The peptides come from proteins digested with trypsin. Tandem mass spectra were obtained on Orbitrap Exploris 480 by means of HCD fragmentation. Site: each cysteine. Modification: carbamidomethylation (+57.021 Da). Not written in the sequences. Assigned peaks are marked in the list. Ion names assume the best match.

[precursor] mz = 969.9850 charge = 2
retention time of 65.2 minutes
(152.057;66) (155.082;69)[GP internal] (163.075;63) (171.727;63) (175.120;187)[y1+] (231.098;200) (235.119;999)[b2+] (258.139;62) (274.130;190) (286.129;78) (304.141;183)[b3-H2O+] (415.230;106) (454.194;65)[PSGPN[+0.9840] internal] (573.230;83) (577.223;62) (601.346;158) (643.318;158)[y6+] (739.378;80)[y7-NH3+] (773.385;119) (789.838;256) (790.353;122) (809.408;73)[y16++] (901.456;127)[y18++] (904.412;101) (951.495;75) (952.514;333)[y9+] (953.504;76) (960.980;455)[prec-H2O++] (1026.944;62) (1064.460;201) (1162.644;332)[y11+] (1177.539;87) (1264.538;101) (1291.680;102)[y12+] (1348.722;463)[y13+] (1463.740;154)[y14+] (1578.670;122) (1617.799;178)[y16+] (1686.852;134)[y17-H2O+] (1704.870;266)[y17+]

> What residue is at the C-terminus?
Arginine, i.e. R.

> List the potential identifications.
{"HPSGPN[+0.9840]GEPLPVIGPQGER": 0.98}

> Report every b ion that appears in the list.
b2.

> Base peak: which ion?
The ion observed at m/z 235.119 is b2+. It represents the first 2 residues (HP), charge 1+.

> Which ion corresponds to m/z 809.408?
You are looking at y16++ at m/z 809.408, which corresponds to the last 16 residues (GPNGEPLPVIGPQGER), charge 2+.

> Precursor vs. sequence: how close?
Compared with the calculated m/z (969.9870), the error amounts to -2.1 ppm.